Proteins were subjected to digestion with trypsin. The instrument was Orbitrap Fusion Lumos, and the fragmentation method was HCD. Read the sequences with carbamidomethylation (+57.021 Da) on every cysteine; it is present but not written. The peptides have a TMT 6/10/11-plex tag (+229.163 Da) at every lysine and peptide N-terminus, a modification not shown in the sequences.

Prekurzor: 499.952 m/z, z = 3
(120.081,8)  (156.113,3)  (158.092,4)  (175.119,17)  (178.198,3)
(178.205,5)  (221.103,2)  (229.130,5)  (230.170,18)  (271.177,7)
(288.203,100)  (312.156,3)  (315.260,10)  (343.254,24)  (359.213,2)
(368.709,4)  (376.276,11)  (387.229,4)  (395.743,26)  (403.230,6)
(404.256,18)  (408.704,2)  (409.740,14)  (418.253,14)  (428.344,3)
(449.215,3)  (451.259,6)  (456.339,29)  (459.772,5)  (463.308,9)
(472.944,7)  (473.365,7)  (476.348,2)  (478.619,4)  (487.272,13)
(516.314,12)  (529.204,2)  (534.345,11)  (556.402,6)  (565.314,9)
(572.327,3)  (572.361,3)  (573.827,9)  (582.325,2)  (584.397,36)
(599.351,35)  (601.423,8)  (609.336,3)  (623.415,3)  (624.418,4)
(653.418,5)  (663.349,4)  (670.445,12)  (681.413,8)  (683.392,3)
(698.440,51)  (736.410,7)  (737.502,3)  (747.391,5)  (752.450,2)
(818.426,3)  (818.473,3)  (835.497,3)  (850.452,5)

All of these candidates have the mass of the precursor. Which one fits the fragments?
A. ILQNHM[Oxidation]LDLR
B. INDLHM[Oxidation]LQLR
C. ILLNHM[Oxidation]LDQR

Which one? A, ILQNHM[Oxidation]LDLR. How many b and y ions does each candidate match? 11 for A, 4 for B and 3 for C.

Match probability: 99%
Matched peaks: 158.092 y1-NH3 | 175.119 y1 | 230.170 cleaved tag | 271.177 y2-NH3 | 288.203 y2 | 315.260 a1 | 343.254 b1 | 403.230 y3 | 409.740 b5-NH3^2 | 418.253 b5^2 | 428.344 a2 | 449.215 y7-NH3^2 | 456.339 b2 | 478.619 prec-CH4SO^3 | 516.314 y4 | 556.402 a3 | 584.397 b3 | 599.351 y5-CH4SO | 663.349 y5 | 670.445 a4 | 681.413 b4-NH3 | 698.440 b4 | 736.410 y6-CH4SO | 818.473 b5-NH3 | 835.497 b5 | 850.452 y7-CH4SO